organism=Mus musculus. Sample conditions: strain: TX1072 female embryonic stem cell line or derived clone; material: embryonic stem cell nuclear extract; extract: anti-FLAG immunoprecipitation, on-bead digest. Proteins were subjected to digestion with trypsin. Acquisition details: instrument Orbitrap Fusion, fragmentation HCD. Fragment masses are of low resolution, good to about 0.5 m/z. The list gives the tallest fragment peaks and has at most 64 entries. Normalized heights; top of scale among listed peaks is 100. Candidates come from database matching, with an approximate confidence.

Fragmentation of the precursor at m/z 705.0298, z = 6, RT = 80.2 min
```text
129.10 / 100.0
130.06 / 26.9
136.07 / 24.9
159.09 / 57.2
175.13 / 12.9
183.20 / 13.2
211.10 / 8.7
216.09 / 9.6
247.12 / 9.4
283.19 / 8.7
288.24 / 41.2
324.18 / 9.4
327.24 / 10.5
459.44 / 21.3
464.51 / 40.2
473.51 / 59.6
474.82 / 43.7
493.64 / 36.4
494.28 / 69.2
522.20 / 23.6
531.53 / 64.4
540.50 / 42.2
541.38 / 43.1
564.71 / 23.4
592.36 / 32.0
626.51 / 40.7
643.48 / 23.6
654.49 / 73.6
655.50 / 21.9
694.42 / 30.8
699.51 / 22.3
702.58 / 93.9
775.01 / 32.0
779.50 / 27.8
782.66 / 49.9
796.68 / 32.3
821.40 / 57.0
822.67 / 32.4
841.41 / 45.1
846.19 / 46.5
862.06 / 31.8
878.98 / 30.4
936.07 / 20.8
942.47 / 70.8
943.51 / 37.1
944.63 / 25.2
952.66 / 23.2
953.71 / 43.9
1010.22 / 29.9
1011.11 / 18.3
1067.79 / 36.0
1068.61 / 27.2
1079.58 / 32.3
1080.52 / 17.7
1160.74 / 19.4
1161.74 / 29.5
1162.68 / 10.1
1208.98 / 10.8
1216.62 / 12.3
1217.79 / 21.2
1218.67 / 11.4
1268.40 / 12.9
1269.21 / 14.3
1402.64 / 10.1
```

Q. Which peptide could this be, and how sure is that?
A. RGILTLKYPIEHGIVTNWDDMEKIWHHTFYNELR - 99%

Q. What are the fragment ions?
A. 175.13 = y1, 288.24 = y2, 694.42 = y5, 841.41 = y6, 942.47 = y7, 1079.58 = y8, 540.50 = y8++, 1216.62 = y9, 822.67 = y12++, 952.66 = y14++, 1010.22 = y15++, 1160.74 = y17++, 1217.79 = y18++, 1268.40 = y19++, 878.98 = y20+++, 327.24 = b3, 541.38 = b5, 654.49 = b6, 782.66 = b7, 473.51 = b8++, 522.20 = b9++, 796.68 = b14++, 953.71 = b17++, 1161.74 = b20++, 775.01 = b20+++, 129.10 = a1, 846.19 = b15++ or y19+++, 1402.64 = y10 or y22++, 136.07 = Y immonium, 159.09 = W immonium, 655.50 = b6 isotope, 943.51 = y7 isotope, 1080.52 = y8 isotope

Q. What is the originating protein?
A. Actin, cytoplasmic 2 (Actg1, P63260), residues 62 to 95; it is shared, with other genes numbering 1.

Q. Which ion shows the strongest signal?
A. The peak at m/z 129.10 comes from a1, that is, the first residue (R), charge 1+, minus CO.

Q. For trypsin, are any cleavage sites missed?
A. Missed after R1, K7 and K23; count 3.

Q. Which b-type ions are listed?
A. b3, b5, b6, b7, b8, b9, b14, b17 and b20.